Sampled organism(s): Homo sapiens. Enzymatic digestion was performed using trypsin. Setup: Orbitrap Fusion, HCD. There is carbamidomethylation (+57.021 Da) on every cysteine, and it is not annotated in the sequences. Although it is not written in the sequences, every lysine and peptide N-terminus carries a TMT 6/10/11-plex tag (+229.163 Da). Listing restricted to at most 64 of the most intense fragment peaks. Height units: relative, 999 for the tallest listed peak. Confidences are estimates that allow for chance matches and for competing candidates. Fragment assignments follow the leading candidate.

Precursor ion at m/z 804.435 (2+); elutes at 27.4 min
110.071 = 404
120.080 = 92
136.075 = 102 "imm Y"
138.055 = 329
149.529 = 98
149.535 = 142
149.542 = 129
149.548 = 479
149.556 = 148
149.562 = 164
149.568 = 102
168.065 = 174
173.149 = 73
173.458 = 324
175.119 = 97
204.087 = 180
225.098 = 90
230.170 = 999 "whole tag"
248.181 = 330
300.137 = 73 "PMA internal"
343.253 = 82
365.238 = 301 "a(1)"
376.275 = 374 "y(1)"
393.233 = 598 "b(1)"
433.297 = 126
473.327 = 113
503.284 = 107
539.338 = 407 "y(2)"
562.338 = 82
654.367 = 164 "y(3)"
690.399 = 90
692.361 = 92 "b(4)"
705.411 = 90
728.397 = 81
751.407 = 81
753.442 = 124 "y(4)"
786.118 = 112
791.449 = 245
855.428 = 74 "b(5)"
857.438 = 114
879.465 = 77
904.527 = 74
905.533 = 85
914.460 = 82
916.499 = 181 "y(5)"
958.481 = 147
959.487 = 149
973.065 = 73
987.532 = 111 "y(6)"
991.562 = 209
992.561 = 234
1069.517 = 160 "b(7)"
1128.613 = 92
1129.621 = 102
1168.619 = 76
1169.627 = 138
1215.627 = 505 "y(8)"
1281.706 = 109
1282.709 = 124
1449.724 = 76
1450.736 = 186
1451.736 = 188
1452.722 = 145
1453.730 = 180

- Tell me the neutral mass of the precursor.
  Computed: 1606.855 Da. Method: (m/z − 1.00728) × 2.

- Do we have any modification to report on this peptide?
  No, there is none to report.

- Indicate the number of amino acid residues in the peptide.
  Number of residues: 9.

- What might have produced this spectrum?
  YPMAYVDYK
Match confidence: firm

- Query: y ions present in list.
  y1, y2, y3, y4, y5, y6 and y8.

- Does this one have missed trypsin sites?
  Count: 0.